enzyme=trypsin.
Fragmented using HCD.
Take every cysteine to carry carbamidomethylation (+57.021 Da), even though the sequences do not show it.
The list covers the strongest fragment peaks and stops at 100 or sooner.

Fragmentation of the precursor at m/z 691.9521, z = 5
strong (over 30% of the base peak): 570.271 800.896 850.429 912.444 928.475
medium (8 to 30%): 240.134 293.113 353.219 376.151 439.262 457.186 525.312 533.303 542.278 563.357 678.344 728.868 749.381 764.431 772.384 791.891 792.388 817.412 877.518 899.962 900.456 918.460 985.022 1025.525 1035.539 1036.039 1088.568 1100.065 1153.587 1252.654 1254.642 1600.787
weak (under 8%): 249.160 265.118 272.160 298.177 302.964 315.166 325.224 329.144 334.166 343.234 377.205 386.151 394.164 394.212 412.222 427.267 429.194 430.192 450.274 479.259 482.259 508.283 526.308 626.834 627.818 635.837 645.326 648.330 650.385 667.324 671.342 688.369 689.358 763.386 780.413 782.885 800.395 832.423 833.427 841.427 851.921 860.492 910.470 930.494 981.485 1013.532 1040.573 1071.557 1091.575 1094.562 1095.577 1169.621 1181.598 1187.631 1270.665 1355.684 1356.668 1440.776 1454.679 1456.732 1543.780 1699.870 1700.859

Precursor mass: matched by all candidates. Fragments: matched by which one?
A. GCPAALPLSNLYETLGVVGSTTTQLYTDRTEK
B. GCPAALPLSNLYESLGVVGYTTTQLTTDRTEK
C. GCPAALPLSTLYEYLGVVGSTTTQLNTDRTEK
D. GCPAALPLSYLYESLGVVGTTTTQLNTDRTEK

Answer: A
Matching b and y ions: 33 for A, 19 for B, 12 for C and 11 for D.

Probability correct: 0.99
Peak assignments:
240.134	internal-PAA
265.118	internal-YT
272.160	internal-TLG
293.113	internal-YE
298.177	internal-PLS
315.166	internal-LSN
353.219	internal-PAAL
376.151	internal-YET-H2O
377.205	y3
386.151	b4
394.164	internal-YET
412.222	internal-PLSN
429.194	a5
450.274	internal-PAALP
457.186	b5
533.303	y4
542.278	a6
563.357	internal-PAALPL
570.271	b6
627.818	y10^2
648.330	y5
667.324	b7
678.344	y11^2
688.369	internal-PLSNLY
728.868	y12^2
749.381	y6
763.386	y13-H2O^2
772.384	y13^2
780.413	b8
791.891	y14-H2O^2
792.388	y14-NH3^2
800.896	y14^2
841.427	y15-H2O^2
850.429	y15^2
899.962	y16^2
912.444	y7
928.475	y17^2
930.494	y25^3
981.485	b10
985.022	y18^2
1025.525	y8
1035.539	y19^2
1036.039	y19^2 M+1
1094.562	b11
1100.065	y20^2
1153.587	y9
1181.598	y21^2
1254.642	y10
1355.684	y11
1456.732	y12
1543.780	y13
1600.787	b15
1699.870	y15
1700.859	y15 M+1